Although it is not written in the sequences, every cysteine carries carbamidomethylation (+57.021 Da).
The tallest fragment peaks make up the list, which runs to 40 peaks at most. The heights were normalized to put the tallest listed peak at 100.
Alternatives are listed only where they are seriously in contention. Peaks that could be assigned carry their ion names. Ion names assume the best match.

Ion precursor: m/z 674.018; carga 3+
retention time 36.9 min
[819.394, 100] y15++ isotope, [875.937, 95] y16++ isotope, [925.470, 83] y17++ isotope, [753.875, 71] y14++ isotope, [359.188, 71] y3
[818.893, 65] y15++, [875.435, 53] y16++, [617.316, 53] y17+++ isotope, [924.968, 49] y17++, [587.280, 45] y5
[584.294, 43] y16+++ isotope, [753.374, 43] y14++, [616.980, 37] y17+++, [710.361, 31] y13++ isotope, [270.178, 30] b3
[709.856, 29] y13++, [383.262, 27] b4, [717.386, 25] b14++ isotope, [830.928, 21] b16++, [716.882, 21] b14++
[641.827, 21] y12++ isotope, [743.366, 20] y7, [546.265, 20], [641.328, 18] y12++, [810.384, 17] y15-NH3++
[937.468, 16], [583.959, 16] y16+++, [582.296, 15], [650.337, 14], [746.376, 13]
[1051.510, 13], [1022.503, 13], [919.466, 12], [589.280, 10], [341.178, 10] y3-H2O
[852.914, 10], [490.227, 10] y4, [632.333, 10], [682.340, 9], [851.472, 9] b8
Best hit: AVVLMSHLGRPDGVPMPDK selected as M+1
Confidence: 80%
Next best: something else, probability 20%
Precursor neutral mass: 2019.032 Da (M+1 peak)

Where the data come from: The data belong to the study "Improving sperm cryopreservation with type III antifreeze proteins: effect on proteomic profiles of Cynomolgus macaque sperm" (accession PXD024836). Conditions of this sample: organism: Macaca fascicularis; material: sperm. Proteins were digested with trypsin. Data acquired on timsTOF Pro.